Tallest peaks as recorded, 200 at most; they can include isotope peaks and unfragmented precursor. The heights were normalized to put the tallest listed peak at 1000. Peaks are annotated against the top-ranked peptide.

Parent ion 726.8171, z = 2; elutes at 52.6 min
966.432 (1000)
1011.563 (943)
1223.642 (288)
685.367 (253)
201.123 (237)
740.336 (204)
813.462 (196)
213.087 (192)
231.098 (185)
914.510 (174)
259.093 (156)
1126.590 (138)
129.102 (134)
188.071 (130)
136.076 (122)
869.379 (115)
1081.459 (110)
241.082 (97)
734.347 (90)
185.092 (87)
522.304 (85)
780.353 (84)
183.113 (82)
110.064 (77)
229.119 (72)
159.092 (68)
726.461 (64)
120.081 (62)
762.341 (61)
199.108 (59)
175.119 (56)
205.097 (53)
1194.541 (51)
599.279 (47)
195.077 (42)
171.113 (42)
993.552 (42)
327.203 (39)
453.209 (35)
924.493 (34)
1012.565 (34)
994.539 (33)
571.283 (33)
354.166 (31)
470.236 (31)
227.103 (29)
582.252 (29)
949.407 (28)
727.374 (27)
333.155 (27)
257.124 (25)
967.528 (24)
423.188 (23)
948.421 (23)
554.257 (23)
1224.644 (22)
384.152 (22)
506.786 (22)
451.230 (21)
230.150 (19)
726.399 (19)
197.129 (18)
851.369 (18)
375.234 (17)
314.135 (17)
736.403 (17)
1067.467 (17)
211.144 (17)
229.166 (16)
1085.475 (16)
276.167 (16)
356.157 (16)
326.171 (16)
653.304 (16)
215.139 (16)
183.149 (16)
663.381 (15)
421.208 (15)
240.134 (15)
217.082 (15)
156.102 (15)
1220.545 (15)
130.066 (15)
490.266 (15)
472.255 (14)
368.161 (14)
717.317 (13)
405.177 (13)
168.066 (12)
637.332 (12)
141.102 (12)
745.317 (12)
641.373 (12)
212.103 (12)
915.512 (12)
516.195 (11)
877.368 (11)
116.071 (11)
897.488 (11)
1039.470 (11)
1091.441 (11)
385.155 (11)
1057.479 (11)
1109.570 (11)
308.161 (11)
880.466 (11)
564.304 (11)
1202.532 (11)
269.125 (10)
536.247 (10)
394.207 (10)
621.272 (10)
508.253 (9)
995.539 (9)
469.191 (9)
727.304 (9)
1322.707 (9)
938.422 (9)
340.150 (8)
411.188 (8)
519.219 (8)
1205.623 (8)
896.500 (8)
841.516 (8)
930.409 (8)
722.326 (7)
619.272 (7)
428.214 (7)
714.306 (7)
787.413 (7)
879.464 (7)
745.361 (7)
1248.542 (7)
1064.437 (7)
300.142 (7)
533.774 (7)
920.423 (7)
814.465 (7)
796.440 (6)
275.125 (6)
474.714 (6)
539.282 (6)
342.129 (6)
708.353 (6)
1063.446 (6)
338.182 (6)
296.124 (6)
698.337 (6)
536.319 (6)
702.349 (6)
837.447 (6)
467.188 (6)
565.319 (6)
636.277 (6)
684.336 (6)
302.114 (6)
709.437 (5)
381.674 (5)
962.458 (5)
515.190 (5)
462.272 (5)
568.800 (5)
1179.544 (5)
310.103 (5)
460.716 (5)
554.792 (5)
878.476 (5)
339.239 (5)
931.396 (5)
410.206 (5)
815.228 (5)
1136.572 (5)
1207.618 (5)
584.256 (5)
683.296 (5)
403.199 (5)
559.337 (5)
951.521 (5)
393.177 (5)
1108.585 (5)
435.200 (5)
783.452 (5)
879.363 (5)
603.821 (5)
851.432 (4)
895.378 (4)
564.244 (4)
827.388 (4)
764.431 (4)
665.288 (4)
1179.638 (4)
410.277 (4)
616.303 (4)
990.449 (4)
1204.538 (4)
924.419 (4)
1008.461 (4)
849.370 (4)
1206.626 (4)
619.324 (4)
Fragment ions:
mz,ion
205.097,y1
368.161,y2
653.304,y4
740.336,y5
869.379,y6
966.432,y7
1081.459,y8
1194.541,y9
259.093,b2
584.256,b5
1085.475,b9
1248.542,b10
636.277,y4-NH3
722.326,y5-H2O
851.369,y6-H2O
948.421,y7-H2O
949.407,y7-NH3
474.714,y7-H2O²⁺
1063.446,y8-H2O
1064.437,y8-NH3
241.082,b2-H2O
354.166,b3-H2O
469.191,b4-H2O
938.422,b8-H2O
1067.467,b9-H2O
231.098,a2
1057.479,a9
1220.545,a10
296.124,int. PES-H2O
314.135,int. PES
342.129,int. DPE
470.236,int. PESR
536.247,int. SREY
599.279,int. PESRE
762.341,int. PESREY
136.076,imm. Y
159.092,imm. W
Hits:
  EELDPESREYW: 0.99
Error: -0.6 ppm | Explained intensity: 33% | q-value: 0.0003 | Protein match: Large ribosomal subunit protein mL54 (MRPL54, Q6P161) | Location: 108-118 | Precursor neutral mass: 1451.620 Da
Looks chimeric with: EVPDPTKYFVTR, 2+, precursor 726.38. Ions: y1 175.119, b2 229.119, y2 276.167, b3 326.171, y3 375.234, y4 522.304, y5 685.367, y6 813.462, y7 914.510, y8 1011.563, y9 1126.590, y10 1223.642, y11 1322.707

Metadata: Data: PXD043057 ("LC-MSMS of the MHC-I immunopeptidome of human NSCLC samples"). Source organism: Homo sapiens. Undigested sample; no protease applied. Instrument | orbitrap.